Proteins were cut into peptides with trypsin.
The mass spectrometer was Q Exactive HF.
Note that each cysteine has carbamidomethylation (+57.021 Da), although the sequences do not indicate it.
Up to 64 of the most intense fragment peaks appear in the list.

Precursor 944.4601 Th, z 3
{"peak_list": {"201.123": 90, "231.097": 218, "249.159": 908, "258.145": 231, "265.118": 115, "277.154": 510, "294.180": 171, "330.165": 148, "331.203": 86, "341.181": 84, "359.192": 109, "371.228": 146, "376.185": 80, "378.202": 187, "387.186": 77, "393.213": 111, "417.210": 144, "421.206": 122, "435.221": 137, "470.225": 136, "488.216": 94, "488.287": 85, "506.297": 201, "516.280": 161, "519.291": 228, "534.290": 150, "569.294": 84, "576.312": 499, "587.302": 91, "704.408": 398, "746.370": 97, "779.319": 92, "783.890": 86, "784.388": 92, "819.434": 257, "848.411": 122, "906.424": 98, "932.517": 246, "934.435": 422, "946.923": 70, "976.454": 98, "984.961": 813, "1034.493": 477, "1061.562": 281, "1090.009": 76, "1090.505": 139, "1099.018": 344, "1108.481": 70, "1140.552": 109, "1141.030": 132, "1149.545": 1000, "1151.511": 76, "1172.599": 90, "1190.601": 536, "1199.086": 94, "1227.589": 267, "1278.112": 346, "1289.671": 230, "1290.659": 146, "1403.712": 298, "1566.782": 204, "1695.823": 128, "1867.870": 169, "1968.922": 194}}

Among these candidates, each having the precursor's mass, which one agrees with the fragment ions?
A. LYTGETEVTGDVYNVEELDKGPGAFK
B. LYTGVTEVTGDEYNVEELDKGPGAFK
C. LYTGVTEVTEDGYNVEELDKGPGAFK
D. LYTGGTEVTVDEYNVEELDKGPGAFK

It is B, LYTGVTEVTGDEYNVEELDKGPGAFK. Tally of matched b and y ions: 18 for A, 28 for B, 26 for C and 20 for D.

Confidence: 99%
Ion assignments: 201.123 internal VT | 231.097 internal TE | 249.159 a2 | 258.145 internal TGV | 265.118 internal YT | 277.154 b2 | 294.180 y2 | 330.165 internal VTE | 359.192 internal TGVT | 378.202 b3 | 387.186 internal GVTE | 417.210 b4-H2O | 421.206 internal YTGV | 435.221 b4 | 506.297 a5 | 516.280 b5-H2O | 519.291 y5 | 534.290 b5 | 576.312 y6 | 704.408 y7 | 746.370 b7-H2O | 783.890 y14++ | 784.388 y14++ 13C | 819.434 y8 | 848.411 y15++ | 932.517 y9 | 934.435 y17++ | 976.454 y18-NH3++ | 984.961 y18++ | 1034.493 y19++ | 1061.562 y10 | 1090.009 y20-H2O++ | 1090.505 y20-NH3++ | 1099.018 y20++ | 1141.030 y21-NH3++ | 1149.545 y21++ | 1172.599 y11-H2O | 1190.601 y11 | 1199.086 y22++ | 1227.589 y23++ | 1278.112 y24++ | 1289.671 y12 | 1403.712 y13 | 1566.782 y14 | 1695.823 y15 | 1867.870 y17 | 1968.922 y18